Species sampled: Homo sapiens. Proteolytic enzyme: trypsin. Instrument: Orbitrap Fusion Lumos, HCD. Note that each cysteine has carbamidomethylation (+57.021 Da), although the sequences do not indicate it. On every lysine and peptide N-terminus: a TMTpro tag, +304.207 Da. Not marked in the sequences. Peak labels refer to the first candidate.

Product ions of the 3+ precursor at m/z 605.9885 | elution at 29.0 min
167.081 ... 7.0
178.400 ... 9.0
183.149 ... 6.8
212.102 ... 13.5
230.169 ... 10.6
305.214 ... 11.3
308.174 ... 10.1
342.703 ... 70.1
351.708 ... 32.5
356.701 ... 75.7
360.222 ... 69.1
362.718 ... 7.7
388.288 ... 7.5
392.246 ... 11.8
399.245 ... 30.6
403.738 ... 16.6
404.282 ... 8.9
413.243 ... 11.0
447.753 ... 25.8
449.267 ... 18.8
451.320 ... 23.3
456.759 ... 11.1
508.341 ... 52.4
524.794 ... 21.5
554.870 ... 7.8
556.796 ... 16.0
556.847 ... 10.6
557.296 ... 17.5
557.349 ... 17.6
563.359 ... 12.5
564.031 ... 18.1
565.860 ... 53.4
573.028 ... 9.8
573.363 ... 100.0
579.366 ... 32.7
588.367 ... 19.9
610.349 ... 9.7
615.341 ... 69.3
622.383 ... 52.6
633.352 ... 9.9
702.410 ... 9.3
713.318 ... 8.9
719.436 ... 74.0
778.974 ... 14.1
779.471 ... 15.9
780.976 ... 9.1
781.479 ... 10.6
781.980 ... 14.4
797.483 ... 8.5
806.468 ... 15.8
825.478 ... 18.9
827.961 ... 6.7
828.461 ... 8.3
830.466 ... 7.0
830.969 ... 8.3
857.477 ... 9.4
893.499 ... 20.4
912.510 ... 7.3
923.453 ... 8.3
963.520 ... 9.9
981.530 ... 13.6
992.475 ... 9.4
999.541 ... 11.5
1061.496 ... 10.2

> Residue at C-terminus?
Lysine, K.

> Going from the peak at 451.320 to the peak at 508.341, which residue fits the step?
They sit 57.021 apart, and that matches glycine (G) (residue mass 57.021).

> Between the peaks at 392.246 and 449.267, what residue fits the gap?
The step is 57.021; glycine (G) has residue mass 57.021 and matches it.

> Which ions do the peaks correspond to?
y1 451.320; y2 508.341; y3 622.383; y4 719.436; y4++ 360.222; y5 806.468; y5++ 403.738; y6 893.499; b1 392.246; b2 449.267; b4 713.318; b6 923.453; y4-NH3 702.410; y4-NH3++ 351.708; b4-H3PO4 615.341; b6-H3PO4 825.478; b7-H3PO4 912.510; b7-H2O 992.475; b8-H3PO4 999.541; cleaved tag 305.214

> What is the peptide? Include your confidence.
{"SGPS[Phospho]PLSSPNGK": "99%"}

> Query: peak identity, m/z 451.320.
The peak at m/z 451.320 comes from y1, that is, the last residue (K), charge 1+.

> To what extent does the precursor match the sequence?
From the calculated m/z, 605.9881, an error of +0.7 ppm follows.

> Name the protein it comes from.
Ankyrin repeat domain-containing protein 17 (ANKRD17, O75179), residues 1693 to 1704.